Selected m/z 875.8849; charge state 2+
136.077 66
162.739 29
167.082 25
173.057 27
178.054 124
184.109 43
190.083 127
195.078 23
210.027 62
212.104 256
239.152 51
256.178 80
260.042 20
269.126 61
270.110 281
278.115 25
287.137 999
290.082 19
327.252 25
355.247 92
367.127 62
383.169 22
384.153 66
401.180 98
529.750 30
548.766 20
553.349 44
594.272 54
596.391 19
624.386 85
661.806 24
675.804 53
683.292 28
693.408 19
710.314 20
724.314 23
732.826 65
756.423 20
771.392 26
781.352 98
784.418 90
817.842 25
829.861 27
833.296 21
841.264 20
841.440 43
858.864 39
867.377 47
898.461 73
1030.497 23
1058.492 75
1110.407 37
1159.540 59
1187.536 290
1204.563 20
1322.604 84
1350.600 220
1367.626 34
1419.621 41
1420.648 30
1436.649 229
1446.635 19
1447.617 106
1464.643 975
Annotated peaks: y_2 +NG (190.083), y_3 +P (287.137), y_4 +N (401.180), b_2 +VR (256.178), b_3 +V (355.247), b_5 +PT (553.349), b_6 +A (624.386), b_7 +C[Carbamidomethyl] (784.418), b_8 +G (841.440), b_9 +G (898.461), b_10 +C[Carbamidomethyl] (1058.492), b_10++ (529.750), b_11 +E (1187.536), b_11++ (594.272), b_12 +Y (1350.600), b_12++ (675.804), b_13 +N (1464.643), b_13++ (732.826), b_14++ +P (781.352), y_2-NH3 (173.057), y_3-H2O (269.126), y_3-NH3 (270.110), y_4-H2O (383.169), y_4-NH3 (384.153), y_15-NH3++ (817.842), b_2-NH3 (239.152), b_13-H2O (1446.635), b_13-NH3 (1447.617), b_13-NH3++ (724.314), b_15-NH3++ (829.861), a_3 (327.252), a_6 (596.391), a_7 (756.423), a_10 (1030.497), a_11 (1159.540), a_12 (1322.604), a_13 (1436.649), precursor-NH3++ (867.377), internal-NP-CO (184.109), internal-NP (212.104), internal-YN (278.115), internal-C[Carbamidomethyl]E (290.082), imm. Y (136.077)
Potential peptides:
* VRVPTAC[Carbamidomethyl]GGC[Carbamidomethyl]EYNPNG, confident
Mods: carbamidomethylation on C7 and carbamidomethylation on C10
Calculated monoisotopic mass: 1749.7563 Da
Precursor mass error: -0.6 ppm
Intensity explained: 88%
From protein: Dissimilatory sulfite reductase (Desulfoviridin), alpha and beta subunits (asrC, Q1Q5M8)
Peptide ends: one end was not made by the enzyme
Residues the ladder does not order: V1-R2, P4-T5, N15-G16

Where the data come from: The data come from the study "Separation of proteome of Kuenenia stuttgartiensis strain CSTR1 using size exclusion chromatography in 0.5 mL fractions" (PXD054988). The sample analysed here came from Candidatus Kuenenia stuttgartensis. Recorded for this sample: run type: fraction series; strain: CSTR1; material: cell extract; extract: size exclusion fraction F17 (0.5 mL); fraction: F17. Proteins were digested with trypsin. Spectra were recorded on Orbitrap Fusion using HCD fragmentation.